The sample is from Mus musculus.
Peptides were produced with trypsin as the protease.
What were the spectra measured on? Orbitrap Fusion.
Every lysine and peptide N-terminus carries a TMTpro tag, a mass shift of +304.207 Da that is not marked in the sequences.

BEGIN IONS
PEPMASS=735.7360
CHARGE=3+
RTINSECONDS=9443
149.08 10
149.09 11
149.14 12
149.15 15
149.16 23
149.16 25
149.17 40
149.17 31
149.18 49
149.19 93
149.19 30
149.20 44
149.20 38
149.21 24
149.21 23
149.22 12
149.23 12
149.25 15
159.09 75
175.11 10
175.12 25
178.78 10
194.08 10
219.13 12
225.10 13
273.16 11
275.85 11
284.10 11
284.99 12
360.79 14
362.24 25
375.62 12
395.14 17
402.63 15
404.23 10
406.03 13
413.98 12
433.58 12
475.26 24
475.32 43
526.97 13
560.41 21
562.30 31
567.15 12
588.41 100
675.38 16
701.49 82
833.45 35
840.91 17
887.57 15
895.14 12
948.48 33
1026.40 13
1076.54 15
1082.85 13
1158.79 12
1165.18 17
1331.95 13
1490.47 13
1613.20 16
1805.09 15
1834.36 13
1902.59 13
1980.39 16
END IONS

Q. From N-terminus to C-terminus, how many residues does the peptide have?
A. Residues: 17.

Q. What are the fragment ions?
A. 175.12 -> y1 +R, 404.23 -> y3 +TQ, 475.26 -> y4 +A, 562.30 -> y5 +S, 675.38 -> y6 +L, 833.45 -> y8 +GT, 948.48 -> y9 +D, 1076.54 -> y10 +Q, 362.24 -> b1 +G, 475.32 -> b2 +L, 588.41 -> b3 +L, 701.49 -> b4 +L, 887.57 -> b5 +W, 560.41 -> a3, 159.09 -> immonium W

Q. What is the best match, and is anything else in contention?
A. GLLLWNQQDGTLSATQR
ID confidence: 99%

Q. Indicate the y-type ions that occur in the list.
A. y1, y3, y4, y5, y6, y8, y9 and y10.

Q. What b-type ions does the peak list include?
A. b1, b2, b3, b4 and b5.